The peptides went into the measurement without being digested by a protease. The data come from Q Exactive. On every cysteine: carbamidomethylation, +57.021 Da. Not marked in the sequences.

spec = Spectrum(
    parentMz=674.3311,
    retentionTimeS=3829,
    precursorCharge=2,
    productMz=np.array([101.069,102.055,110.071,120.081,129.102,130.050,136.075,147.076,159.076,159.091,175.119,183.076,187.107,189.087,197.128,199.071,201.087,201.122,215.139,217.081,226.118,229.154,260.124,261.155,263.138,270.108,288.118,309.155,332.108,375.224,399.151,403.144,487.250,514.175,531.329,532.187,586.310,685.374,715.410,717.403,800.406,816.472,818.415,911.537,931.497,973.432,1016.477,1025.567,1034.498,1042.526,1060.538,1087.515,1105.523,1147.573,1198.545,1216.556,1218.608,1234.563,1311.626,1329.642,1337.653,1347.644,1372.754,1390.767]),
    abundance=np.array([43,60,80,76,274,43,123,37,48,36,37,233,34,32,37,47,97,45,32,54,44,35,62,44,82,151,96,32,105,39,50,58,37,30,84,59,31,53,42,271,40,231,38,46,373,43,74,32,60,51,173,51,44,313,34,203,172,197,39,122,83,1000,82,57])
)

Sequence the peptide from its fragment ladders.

Precursor (2+) at m/z 674.3311: neutral mass 1346.648 Da.

Reading the y ions from the C-terminus, with water plus a proton (19.018) as the start:
y(n) 375.224: +356.206 = residues not identified by this step
y(n) 531.329: +156.105 = R
y(n) 717.403: +186.074 = W
y(n) 816.472: +99.069 = V
y(n) 931.497: +115.025 = D
y(n) 1060.538: +129.041 = E
y(n) 1147.573: +87.035 = S
y(n) 1218.608: +71.035 = A
Last y ion to whole peptide (MH+): 129.05 = tentatively E

b series read N-terminus first; origin at a proton (1.007):
b1 130.050: +129.043 = tentatively E
b2 201.087: +71.037 = A
b3 288.118: +87.031 = S
b5 532.187: +244.069 = a gap, perhaps D + E, or M(+15.99) + P
b(n) 973.432: +441.245 = residues not identified by this step
b(n) 1216.556: +243.124 = a gap, perhaps D + K, or R + S
Subtract the last b ion from the whole peptide (MH+, less water): 113.09 = L/I

The steps fix {129.043}ASEDVWR{243.124}L, where a mass stands for residues that they leave open. L = Leu or Ile.

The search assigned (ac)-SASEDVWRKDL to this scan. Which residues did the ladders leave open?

Gap 129.043 -> (ac)-S (129.043)
Gap 243.124 -> KD (243.122)
Its calculated mass is 1346.647 Da, and the precursor gives 1346.648.

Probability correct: 99%
Peak labels:
* 375.224 = y3+
* 531.329 = y4+
* 717.403 = y5+
* 816.472 = y6+
* 931.497 = y7+
* 1060.538 = y8+
* 1147.573 = y9+
* 1218.608 = y10+
* 130.050 = b1+
* 201.087 = b2+
* 288.118 = b3+
* 532.187 = b5+
* 973.432 = b8+
* 1216.556 = b10+
* 1042.526 = y8-H2O+
* 183.076 = b2-H2O+
* 270.108 = b3-H2O+
* 399.151 = b4-H2O+
* 514.175 = b5-H2O+
* 1198.545 = b10-H2O+
* 102.055 = a1+
* 260.124 = a3+
* 1347.644 = prec+
* 159.076 = internal-AS
* 189.087 = internal-SE-CO
* 199.071 = internal-SE-H2O
* 217.081 = internal-SE
* 332.108 = internal-SED
* 403.144 = internal-ASED
* 586.310 = internal-WRKD
* 159.091 = immonium W